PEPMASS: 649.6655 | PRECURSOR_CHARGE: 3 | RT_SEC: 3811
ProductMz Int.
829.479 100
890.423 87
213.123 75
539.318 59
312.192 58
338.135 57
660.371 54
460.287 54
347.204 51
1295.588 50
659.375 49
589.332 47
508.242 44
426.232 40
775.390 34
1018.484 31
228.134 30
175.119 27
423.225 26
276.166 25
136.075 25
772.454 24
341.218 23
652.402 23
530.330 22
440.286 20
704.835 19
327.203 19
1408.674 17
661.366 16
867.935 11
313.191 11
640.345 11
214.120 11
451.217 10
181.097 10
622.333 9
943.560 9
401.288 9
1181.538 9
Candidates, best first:
1. (+42.01)-AVVNLINYQDDAELATR	99%
Modified residues: acetylation on the N-terminus
Elemental formula: C84H135N23O30
Theoretical neutral mass: 1945.9745 Da
Neutral mass: 1945.975 Da
Residues whose order the peaks leave open: A1-V2
Annotation: 175.119 = y1+; 276.166 = y2+; 347.204 = y3+; 460.287 = y4+; 589.332 = y5+; 660.371 = y6+; 775.390 = y7+; 890.423 = y8+; 1018.484 = y9+; 1181.538 = y10+; 1295.588 = y11+; 1408.674 = y12+; 704.835 = y12++; 867.935 = y15++; 213.123 = b2+; 312.192 = b3+; 426.232 = b4+; 539.318 = b5+; 652.402 = b6+; 214.120 = int VN; 228.134 = int NL; 327.203 = int VNL; 341.218 = int NLI; 440.286 = int VNLI; 136.075 = immonium Y

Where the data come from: Species of origin: Homo sapiens. Fragmentation by HCD.